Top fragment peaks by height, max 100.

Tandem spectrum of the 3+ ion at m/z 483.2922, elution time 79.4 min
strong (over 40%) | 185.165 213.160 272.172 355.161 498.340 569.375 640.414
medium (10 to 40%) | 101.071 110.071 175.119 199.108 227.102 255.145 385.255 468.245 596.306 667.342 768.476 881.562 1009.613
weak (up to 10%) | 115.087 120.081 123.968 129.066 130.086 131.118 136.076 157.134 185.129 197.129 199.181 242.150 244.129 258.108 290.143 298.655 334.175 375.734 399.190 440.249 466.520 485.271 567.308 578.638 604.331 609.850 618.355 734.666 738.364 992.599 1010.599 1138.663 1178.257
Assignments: a2 (185.165), y6 (640.414), internal PEQ (355.161), y4 (498.340), b2 (213.160), y5 (569.375), y2 (272.172), y3 (385.255), internal PE (227.102), y7 (768.476), internal PEQL (468.245), internal PEQLQ (596.306), immonium Q (101.071), y2-17 (255.145), y9 (1009.613), y8 (881.562), y1 (175.119), internal PE-28 (199.108), internal PEQLQA (667.342), y11^2 (618.355), internal AL-28 (157.134), y10 (1138.663), y11-17^2 (609.850), b5 (567.308), internal QL (242.150), internal EQ (258.108), internal AL (185.129), internal VP (197.129)
Call: LVPEQLQAALLPR [almost certain, 99%]
Modified residues: none
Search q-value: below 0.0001
Measured neutral mass: 1446.855 Da
Order not fixed by the main ion series: L1-V2

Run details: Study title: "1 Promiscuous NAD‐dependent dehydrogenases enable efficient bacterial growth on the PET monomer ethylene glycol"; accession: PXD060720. Biological source: Paracoccus denitrificans SD1. Sample conditions: material: cells. Digestion of the proteins employed trypsin. Instrument: Orbitrap Exploris 480; fragmentation: HCD.